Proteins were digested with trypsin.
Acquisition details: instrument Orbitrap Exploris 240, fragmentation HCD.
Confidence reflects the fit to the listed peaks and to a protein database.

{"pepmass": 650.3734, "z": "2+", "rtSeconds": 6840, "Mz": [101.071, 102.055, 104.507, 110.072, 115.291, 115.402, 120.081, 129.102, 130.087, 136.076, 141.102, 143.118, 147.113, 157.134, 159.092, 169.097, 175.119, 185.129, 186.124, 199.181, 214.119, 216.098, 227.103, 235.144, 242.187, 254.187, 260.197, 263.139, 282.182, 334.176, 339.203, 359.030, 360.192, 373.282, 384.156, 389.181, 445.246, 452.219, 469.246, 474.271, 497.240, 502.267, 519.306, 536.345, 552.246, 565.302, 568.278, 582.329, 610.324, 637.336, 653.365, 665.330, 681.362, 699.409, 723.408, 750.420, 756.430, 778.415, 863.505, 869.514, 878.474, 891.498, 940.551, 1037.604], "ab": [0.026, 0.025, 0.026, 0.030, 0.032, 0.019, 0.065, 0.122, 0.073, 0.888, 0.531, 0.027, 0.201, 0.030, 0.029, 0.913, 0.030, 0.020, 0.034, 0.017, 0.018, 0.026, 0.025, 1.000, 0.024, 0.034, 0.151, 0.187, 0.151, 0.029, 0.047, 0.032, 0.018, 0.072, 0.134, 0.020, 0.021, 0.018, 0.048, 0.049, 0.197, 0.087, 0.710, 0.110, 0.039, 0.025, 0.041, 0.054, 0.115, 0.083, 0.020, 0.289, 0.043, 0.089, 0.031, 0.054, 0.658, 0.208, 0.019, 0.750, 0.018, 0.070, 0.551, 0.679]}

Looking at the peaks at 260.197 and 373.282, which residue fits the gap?
Measured gap 113.085 versus residue mass 113.084: a match to leucine or isoleucine (L/I).

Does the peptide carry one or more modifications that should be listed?
No, none to report.

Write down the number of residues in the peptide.
Peptide length = 11 residues.

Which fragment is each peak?
  147.113 y1+
  260.197 y2+
  373.282 y3+
  536.345 y4+
  699.409 y5+
  756.430 y6+
  869.514 y7+
  940.551 y8+
  1037.604 y9+
  519.306 y9++
  263.139 b2+
  360.192 b3+
  129.102 y1-H2O+
  130.087 y1-NH3+
  242.187 y2-H2O+
  235.144 a2+
  141.102 int PA-CO
  157.134 int AI-CO
  169.097 int PA
  185.129 int AI
  282.182 int PAI
  334.176 int IGY
  339.203 int PAIG
  384.156 int GYY
  497.240 int IGYY
  502.267 int PAIGY
  665.330 int PAIGYY
  136.076 imm Y

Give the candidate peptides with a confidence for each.
YVPAIGYYILK
Reliability: almost certain
Not ruled out: none

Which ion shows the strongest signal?
Assignment for m/z 235.144: a2+, i.e. the first 2 residues (YV), charge 1+, minus CO.

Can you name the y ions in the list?
y1, y2, y3, y4, y5, y6, y7, y8 and y9.